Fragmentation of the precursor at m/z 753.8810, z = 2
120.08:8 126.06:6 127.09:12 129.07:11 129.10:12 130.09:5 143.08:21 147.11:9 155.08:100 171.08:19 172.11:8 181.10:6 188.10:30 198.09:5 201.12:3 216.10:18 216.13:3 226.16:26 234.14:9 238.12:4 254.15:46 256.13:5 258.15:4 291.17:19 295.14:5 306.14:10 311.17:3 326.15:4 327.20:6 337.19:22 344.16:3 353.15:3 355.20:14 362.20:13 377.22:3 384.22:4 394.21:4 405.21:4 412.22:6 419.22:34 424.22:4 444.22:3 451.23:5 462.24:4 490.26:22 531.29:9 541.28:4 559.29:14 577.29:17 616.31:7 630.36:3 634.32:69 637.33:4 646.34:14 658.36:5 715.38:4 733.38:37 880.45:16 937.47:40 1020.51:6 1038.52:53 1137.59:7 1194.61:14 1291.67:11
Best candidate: NTPGVTGFVGSAGAGSK
Assignment confidence: 99%
Not ruled out: none
Precursor mass error: +0.0 ppm
Explained intensity: 81%
Bonds covered: 15 of 16
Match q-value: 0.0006
Protein's organism: Staphylococcus aureus
Measured neutral mass: 1505.747 Da
Peak assignments:
120.08 8 Imm-F
126.06 6 none
127.09 12 int. PG-CO
129.07 11 int. AG
129.10 12 y1-H2O
130.09 5 y1-NH3
143.08 21 none
147.11 9 y1
155.08 100 int. PG
171.08 19 none
172.11 8 none
181.10 6 none
188.10 30 a2
198.09 5 b2-H2O
201.12 3 int. VT
216.10 18 b2
216.13 3 y2-H2O
226.16 26 none
234.14 9 y2
238.12 4 int. TPG-H2O
254.15 46 int. PGV
256.13 5 int. TPG
258.15 4 int. GVT
291.17 19 y3
295.14 5 b3-H2O
306.14 10 int. TGF
311.17 3 none
326.15 4 none
327.20 6 none
337.19 22 none
344.16 3 none
353.15 3 b4-NH3
355.20 14 int. TPGV
362.20 13 y4
377.22 3 none
384.22 4 none
394.21 4 none
405.21 4 int. VTGF
412.22 6 int. PGVTG
419.22 34 y5
424.22 4 none
444.22 3 none
451.23 5 b5-H2O
462.24 4 none
490.26 22 y6
531.29 9 none
541.28 4 none
559.29 14 y7-H2O
577.29 17 y7
616.31 7 y8-H2O
630.36 3 none
634.32 69 y8
637.33 4 y15-H2O(2+)
646.34 14 y15(2+)
658.36 5 none
715.38 4 y9-H2O
733.38 37 y9
880.45 16 y10
937.47 40 y11
1020.51 6 y12-H2O
1038.52 53 y12
1137.59 7 y13
1194.61 14 y14
1291.67 11 y15

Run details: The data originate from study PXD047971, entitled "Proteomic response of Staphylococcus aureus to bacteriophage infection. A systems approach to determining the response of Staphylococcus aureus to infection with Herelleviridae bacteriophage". The specimen is from Staphylococcus aureus. Sample details: strain: SA191REV (sequence type 239); material: cells; medium: LB. Digest: trypsin. The mass spectrometer used for acquisition was Q Exactive HF.